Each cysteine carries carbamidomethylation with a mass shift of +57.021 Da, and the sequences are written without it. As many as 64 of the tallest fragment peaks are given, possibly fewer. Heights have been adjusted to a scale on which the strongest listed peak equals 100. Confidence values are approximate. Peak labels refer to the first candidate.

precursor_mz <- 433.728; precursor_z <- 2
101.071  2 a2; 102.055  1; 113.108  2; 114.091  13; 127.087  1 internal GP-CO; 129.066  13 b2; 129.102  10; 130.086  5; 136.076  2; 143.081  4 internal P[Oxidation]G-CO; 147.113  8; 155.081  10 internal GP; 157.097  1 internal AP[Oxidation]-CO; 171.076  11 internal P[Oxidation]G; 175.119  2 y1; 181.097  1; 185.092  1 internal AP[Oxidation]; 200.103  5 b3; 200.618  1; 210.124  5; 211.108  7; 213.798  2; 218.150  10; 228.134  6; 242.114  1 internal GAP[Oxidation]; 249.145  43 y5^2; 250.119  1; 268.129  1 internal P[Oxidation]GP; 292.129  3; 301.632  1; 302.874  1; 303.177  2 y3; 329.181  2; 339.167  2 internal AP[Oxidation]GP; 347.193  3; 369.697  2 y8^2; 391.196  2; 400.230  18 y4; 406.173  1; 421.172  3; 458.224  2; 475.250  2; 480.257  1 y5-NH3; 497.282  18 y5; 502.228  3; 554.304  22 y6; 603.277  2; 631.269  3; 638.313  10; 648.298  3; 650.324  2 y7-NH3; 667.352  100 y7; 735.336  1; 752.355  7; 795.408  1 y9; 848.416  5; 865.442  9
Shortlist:
#1 AGAP[Oxidation]GPPGAR (prob. 90%)
Formula: C36H59N13O12 | Share of listed intensity explained: 66% | Bond coverage: 8 of 9 | Source protein: Collagen alpha-1(II) chain (col1a1.L, A0A1L8ESC0) | Location: 551-560 | Taxon: Xenopus laevis | Stretches of unproven order: G8-A9

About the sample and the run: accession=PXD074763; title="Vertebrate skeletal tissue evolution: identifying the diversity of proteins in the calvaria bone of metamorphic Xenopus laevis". Organism of origin: Xenopus laevis. Conditions of this sample: material: calvaria bone (frontoparietal); time: stage NF60 (metamorphic tadpole). Digestion was done with trypsin. MS/MS acquired on Q Exactive HF-X. Fragments with a clear isotope pattern were recalculated as singly charged ions.